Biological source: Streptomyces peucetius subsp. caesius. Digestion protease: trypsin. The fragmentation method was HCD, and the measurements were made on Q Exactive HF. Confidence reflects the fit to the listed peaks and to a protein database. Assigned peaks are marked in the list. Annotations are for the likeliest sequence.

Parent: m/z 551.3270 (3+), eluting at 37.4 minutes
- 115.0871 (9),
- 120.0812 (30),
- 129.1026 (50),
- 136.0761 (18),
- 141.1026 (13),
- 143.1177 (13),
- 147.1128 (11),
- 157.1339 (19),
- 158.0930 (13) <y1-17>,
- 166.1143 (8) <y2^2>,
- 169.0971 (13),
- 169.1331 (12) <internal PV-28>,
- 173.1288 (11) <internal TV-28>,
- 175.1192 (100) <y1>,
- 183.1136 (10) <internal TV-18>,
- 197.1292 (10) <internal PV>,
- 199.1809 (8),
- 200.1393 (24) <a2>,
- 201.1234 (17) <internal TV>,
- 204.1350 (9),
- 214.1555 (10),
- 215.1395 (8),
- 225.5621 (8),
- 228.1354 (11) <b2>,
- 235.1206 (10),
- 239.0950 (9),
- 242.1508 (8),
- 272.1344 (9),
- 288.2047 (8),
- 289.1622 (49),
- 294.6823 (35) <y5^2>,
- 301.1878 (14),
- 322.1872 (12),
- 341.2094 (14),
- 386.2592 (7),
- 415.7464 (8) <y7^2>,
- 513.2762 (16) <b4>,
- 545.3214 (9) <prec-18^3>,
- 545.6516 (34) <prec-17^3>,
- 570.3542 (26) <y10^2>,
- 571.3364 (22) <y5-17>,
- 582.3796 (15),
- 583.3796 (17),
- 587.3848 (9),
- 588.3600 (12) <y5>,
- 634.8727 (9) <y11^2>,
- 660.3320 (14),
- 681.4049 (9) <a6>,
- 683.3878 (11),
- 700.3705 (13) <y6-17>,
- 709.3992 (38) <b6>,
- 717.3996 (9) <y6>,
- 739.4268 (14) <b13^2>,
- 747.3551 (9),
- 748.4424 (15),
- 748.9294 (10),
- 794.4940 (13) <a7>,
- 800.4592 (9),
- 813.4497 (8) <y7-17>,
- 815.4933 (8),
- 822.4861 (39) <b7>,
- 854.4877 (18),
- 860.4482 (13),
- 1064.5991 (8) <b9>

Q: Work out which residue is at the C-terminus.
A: Arginine [R].

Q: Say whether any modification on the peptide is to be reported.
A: The answer is no.

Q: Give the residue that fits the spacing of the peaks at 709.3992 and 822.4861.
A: Peak-to-peak difference 113.0869; matches leucine or isoleucine (L/I), residue mass 113.0841.

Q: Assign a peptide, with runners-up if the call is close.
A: NLREPVLLEGTVRR - 99%

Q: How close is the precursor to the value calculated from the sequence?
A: By calculation the m/z is 551.3249, which means an error of +3.8 ppm.